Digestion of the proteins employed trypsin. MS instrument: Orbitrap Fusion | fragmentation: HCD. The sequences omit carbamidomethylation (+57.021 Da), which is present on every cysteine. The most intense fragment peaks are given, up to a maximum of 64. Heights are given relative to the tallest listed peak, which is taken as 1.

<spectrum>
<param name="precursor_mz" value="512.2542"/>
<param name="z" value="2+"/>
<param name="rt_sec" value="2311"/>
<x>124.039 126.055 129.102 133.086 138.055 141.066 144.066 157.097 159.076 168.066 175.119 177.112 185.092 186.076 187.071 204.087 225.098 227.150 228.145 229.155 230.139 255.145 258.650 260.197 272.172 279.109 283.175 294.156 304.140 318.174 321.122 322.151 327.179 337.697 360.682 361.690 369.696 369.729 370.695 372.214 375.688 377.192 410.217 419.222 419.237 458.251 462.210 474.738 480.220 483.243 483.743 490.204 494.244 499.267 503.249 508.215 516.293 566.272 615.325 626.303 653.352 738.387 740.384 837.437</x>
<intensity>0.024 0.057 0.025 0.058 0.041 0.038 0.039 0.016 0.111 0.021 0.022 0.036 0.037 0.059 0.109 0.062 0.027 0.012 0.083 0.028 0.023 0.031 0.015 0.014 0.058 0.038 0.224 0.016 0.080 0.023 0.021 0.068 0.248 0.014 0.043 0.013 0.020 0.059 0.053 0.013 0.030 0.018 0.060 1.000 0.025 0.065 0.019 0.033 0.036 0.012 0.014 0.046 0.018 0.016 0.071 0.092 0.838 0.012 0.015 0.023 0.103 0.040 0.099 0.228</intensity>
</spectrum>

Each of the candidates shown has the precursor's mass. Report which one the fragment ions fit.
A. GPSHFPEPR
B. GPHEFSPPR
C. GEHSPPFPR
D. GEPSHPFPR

D, GEPSHPFPR.

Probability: 0.99
Assignments:
mz,ion
157.097,int. PS-CO
159.076,a2
175.119,y1
185.092,int. PS
187.071,b2
225.098,int. SH
255.145,y2-NH3
258.650,y4++
272.172,y2
304.140,int. PSH-H2O
322.151,int. PSH
327.179,y5++
361.690,y6-H2O++
370.695,y6++
410.217,y7-H2O++
419.222,y7++
419.237,y3
474.738,y8-H2O++
480.220,a5
483.743,y8++
490.204,b5-H2O
499.267,y4-NH3
503.249,parent-H2O++
508.215,b5
516.293,y4
566.272,int. PSHPF
653.352,y5
740.384,y6
837.437,y7